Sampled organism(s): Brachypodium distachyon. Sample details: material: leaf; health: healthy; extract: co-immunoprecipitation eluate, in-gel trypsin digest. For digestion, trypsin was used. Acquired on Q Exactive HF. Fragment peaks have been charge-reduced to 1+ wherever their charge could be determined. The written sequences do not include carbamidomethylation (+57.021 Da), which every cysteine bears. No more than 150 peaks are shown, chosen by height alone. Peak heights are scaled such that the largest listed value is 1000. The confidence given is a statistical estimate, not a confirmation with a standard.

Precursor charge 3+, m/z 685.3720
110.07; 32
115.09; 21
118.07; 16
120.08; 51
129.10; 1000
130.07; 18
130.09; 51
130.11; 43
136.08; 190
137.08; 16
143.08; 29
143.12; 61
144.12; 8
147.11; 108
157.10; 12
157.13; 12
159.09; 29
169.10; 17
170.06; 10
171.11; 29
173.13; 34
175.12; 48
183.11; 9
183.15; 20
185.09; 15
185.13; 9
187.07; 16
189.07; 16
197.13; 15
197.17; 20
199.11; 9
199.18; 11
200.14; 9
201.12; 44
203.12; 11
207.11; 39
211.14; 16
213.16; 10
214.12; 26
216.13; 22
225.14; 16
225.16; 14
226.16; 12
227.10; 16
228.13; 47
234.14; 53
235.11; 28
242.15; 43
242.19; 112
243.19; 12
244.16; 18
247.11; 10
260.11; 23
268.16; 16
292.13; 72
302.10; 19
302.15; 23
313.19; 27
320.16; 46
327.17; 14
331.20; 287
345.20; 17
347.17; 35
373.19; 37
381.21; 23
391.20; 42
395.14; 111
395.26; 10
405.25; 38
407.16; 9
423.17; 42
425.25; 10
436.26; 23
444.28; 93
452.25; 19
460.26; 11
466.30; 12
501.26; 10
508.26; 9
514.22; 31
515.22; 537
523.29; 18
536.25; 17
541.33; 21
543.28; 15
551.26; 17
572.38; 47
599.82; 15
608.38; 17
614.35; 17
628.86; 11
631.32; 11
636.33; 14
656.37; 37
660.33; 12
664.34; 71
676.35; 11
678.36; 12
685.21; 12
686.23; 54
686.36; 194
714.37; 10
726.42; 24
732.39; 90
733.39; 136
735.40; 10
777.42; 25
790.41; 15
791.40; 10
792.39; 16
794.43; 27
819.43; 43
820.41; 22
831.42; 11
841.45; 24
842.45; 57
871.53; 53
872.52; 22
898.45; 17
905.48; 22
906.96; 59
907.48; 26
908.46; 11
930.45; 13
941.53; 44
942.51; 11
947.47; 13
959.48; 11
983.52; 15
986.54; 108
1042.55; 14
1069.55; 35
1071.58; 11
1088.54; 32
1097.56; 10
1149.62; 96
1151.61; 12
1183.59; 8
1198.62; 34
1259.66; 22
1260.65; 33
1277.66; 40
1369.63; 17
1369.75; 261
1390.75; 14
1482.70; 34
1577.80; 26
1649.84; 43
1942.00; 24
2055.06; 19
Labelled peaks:
* 147.11 = y1
* 234.14 = y2
* 331.20 = y3
* 444.28 = y4
* 572.38 = y5
* 871.53 = y8
* 436.26 = y8++
* 986.54 = y9
* 1149.62 = y10
* 1277.66 = y11
* 1390.75 = y12
* 1649.84 = y15
* 906.96 = y16++
* 242.19 = b2
* 405.25 = b3
* 664.34 = b6
* 777.42 = b7
* 905.48 = b8
* 1183.59 = b10
* 1369.63 = b12
* 1482.70 = b13
* 129.10 = y1-H2O
* 130.09 = y1-NH3
* 216.13 = y2-H2O
* 313.19 = y3-H2O
* 157.10 = y3-H2O++
* 1259.66 = y11-H2O
* 1260.65 = y11-NH3
* 898.45 = y16-NH3++
* 225.16 = b2-NH3
* 260.11 = internal AGM
* 292.13 = internal YAG
* 302.10 = internal DGE
* 302.15 = internal GML
* 373.19 = internal MLQ
* 407.16 = internal QYD
* 423.17 = internal YAGM
* 536.25 = internal MLQY
* 136.08 = immonium Y
* 130.11 = y1-H2O isotope
* 137.08 = immonium Y isotope
* 243.19 = b2 isotope
Candidate sequences:
- IKYAGMLQYDGELKLPSK (confidence 0.99)
Modified residues: none
Molecular formula: C94H152N22O27S
Calculated mass: 2053.0918 Da
Explained intensity: 47%
Bond coverage: 13 of 17
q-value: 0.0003
Protein: phosphoglycerate mutase (2,3-diphosphoglycerate-independent) (LOC100835392, I1HST7)
Species: Brachypodium distachyon
Neutral mass: 2053.094 Da
Stretches of unproven order: I1-K2, A4-M6, G11-E12